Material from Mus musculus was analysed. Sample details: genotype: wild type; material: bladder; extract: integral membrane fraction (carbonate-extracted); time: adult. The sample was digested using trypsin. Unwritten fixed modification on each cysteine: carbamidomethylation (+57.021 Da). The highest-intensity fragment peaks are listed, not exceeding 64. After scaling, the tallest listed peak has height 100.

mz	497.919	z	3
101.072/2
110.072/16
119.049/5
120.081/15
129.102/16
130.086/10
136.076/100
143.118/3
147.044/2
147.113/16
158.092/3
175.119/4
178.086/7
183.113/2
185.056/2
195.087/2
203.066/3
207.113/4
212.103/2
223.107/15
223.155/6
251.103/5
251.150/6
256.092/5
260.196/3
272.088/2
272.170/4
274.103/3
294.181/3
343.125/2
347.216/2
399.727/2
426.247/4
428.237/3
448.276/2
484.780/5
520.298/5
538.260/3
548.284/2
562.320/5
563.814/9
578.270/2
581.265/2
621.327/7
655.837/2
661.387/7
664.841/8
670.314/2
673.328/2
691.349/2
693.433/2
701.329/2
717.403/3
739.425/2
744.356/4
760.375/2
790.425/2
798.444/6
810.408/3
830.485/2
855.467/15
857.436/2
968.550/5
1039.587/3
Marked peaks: {"147.113": "y1 +K", "260.196": "y2 +I", "448.276": "y4 +ST", "562.320": "y5 +N", "661.387": "y6 +V", "798.444": "y7 +H", "399.727": "y7²⁺", "855.467": "y8 +G", "428.237": "y8²⁺", "968.550": "y9 +L", "484.780": "y9²⁺", "1039.587": "y10 +A", "520.298": "y10²⁺", "563.814": "y11²⁺ +S", "621.327": "y12²⁺ +N[Deamidated]", "664.841": "y13²⁺ +S", "251.103": "b2 +YS", "673.328": "b13²⁺", "129.102": "y1-H2O", "130.086": "y1-NH3", "655.837": "y13-H2O²⁺", "223.107": "a2", "185.056": "int SN[Deamidated]-H2O", "195.087": "int GH", "203.066": "int SN[Deamidated]", "256.092": "int N[Deamidated]SA-H2O", "274.103": "int N[Deamidated]SA", "110.072": "imm(H)", "136.076": "imm(Y)"}
Peptide call: YSN[Deamidated]SALGHVNSTIK (99%)
Modifications: deamidation on N3; Chemical formula: C64H102N18O23; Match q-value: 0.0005; From protein: Reticulon-4 (Rtn4, Q99P72); Residues: 1061-1074; Neutral mass: 1490.735 Da; Residues whose order the peaks leave open: S11-T12